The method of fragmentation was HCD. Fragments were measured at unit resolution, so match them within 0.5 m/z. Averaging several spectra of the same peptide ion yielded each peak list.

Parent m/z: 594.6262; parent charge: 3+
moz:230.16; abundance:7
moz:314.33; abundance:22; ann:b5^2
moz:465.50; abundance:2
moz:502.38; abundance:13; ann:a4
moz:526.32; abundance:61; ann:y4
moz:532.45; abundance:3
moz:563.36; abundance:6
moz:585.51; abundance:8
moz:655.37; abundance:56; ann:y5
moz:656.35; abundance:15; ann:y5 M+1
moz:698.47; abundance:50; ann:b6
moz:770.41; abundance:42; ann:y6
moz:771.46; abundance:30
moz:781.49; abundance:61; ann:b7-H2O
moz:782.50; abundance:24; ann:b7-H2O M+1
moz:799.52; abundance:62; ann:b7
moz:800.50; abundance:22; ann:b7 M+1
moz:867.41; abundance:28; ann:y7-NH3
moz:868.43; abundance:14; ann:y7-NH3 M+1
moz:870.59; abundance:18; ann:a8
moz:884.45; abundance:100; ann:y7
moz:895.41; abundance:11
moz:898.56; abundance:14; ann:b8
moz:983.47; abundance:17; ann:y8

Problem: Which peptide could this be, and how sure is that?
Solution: LRPYPATVNDEGMYR
How sure: 0.99